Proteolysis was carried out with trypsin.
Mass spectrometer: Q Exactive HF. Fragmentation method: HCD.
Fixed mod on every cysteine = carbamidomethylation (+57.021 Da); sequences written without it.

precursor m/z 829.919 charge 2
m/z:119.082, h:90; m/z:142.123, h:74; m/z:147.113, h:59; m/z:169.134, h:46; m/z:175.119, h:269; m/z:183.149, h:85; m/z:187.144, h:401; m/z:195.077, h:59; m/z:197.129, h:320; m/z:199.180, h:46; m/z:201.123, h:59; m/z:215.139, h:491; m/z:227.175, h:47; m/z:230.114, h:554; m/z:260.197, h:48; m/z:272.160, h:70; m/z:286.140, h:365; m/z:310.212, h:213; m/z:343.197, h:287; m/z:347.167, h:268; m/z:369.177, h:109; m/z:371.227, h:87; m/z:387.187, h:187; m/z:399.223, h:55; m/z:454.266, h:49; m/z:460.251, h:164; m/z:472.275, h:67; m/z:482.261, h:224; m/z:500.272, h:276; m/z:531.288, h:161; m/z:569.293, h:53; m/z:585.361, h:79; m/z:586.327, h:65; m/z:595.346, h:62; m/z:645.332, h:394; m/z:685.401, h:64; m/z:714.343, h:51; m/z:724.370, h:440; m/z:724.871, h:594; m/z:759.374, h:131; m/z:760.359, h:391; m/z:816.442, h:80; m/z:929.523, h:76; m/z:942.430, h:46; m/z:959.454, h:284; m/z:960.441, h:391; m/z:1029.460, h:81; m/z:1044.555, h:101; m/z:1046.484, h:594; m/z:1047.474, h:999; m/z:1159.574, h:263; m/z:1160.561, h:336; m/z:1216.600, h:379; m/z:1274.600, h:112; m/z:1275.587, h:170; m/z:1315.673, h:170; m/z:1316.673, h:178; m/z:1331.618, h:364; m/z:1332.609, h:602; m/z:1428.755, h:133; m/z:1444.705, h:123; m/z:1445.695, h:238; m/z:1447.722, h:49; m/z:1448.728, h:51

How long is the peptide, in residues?
16 amino acid residues.

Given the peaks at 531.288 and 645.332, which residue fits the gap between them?
The spacing comes out at 114.044. That corresponds to asparagine (N), residue mass 114.043.

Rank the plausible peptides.
ITLGDLSEANNALGDR, confident, 99%

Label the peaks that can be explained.
175.119 -> y1 | 187.144 -> a2 | 197.129 -> b2-H2O | 215.139 -> b2 | 272.160 -> internal-TLG | 286.140 -> internal-LGD | 310.212 -> b3-H2O | 347.167 -> y3 | 387.187 -> internal-TLGD | 399.223 -> internal-LGDL | 460.251 -> y4 | 472.275 -> a5 | 482.261 -> b5-H2O | 500.272 -> b5 | 531.288 -> y5 | 595.346 -> b6-H2O | 645.332 -> y6 | 714.343 -> y14-NH3^2 | 759.374 -> y7 | 942.430 -> y9-NH3 | 959.454 -> y9 | 1029.460 -> y10-NH3 | 1046.484 -> y10 | 1159.574 -> y11 | 1274.600 -> y12 | 1331.618 -> y13 | 1444.705 -> y14
Probably mixed in: TQLVGDDLMVTNPVR (2+), giving 230.114 -> b2 | 343.197 -> b3 | 586.327 -> y5 | 685.401 -> y6 | 816.442 -> y7 | 929.523 -> y8 | 1044.555 -> y9 | 1216.600 -> y11 | 1315.673 -> y12 | 1428.755 -> y13